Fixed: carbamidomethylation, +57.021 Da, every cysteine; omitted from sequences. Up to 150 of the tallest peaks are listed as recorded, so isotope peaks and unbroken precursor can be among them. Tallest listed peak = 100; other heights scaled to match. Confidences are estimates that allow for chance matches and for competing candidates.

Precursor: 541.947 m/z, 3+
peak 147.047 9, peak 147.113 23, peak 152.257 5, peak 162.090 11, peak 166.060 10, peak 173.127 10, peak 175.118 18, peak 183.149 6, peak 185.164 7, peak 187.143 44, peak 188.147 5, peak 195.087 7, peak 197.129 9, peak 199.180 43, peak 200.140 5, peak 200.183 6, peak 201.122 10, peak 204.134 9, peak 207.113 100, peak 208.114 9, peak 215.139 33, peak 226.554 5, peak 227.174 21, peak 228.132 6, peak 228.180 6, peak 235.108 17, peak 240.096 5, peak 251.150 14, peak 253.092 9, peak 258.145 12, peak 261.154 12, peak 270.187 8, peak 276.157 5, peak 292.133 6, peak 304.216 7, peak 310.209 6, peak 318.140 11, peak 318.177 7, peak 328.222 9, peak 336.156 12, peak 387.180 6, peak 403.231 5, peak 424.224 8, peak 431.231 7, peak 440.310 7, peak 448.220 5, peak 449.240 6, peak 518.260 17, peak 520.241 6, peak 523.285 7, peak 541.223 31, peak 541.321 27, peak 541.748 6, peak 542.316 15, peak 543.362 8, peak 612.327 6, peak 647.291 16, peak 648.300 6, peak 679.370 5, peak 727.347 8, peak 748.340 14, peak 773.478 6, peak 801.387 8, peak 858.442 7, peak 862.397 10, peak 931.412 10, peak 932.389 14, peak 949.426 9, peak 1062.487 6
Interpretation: SFTILLSNTENQEK
Estimated probability: 99%
Not ruled out: none
Chemical formula: C70H114N18O26 | Monoisotopic mass: 1622.8152 Da | Cleavages seen: 11 of 13 | Species: Homo sapiens | Precursor neutral mass: 1622.819 Da
Ion assignments:
207.113: a2
147.113: y1
518.260: y4
235.108: b2
647.291: y5
932.389: y8-NH3
748.340: y6
336.156: b3
258.145: y2-H2O
318.140: b3-H2O
931.412: y8-H2O
862.397: y7
328.222: int TIL
208.114: a2 13C
949.426: y8
431.231: b4-H2O
1062.487: y9
449.240: b4
648.300: y5 13C
276.157: y2

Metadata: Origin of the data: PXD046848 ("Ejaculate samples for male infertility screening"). organism=Homo sapiens. Sample details: material: seminal plasma; clinical group: healthy normozoospermic fertile. Protein cleavage by trypsin. MS used: Q Exactive HF.